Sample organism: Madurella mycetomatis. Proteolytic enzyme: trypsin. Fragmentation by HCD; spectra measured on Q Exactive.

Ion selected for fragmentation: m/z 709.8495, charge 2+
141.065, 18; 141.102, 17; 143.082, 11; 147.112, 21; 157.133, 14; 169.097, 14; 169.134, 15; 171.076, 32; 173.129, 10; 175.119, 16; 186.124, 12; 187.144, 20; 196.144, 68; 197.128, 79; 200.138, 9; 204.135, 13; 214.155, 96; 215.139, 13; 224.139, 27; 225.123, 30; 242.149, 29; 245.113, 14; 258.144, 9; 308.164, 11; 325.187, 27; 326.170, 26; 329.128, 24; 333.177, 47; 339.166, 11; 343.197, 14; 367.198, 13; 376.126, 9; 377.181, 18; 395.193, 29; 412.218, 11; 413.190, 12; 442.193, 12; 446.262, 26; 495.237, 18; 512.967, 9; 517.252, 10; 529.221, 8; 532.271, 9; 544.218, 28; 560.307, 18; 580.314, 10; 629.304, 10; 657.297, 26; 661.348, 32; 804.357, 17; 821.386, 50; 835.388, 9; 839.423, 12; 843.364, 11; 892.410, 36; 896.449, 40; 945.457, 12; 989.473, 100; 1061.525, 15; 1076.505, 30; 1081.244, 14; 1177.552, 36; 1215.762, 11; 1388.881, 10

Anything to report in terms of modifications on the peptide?
Yes. Mods: carbamidomethylation on C7.

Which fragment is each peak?
147.112 [y1], 333.177 [y3], 446.262 [y4], 560.307 [y5], 661.348 [y6], 821.386 [y7], 892.410 [y8], 989.473 [y9], 495.237 [y9++], 1076.505 [y10], 1177.552 [y11], 242.149 [b2], 343.197 [b3], 258.144 [y2-H2O], 804.357 [y7-NH3], 224.139 [b2-H2O], 225.123 [b2-NH3], 325.187 [b3-H2O], 326.170 [b3-NH3], 412.218 [b4-H2O], 580.314 [b6-H2O], 214.155 [a2], 141.102 [int PA-CO], 169.097 [int PA], 187.144 [int LT-CO], 197.128 [int LT-H2O], 215.139 [int LT], 329.128 [int PAC(+57.02)], 376.126 [int C(+57.02)TN], 544.218 [int PAC(+57.02)TN], 657.297 [int PAC(+57.02)TNI]

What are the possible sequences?
1. QLTSPAC(+57.02)TNIGEK: 99%

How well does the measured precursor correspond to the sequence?
Against the calculated m/z of 709.8508, the error is -1.9 ppm.

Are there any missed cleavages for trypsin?
Missed cleavages: none.

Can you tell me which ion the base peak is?
That peak, m/z 989.473, is y9: the last 9 residues (PACTNIGEK), charge 1+.

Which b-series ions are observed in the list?
b2 and b3.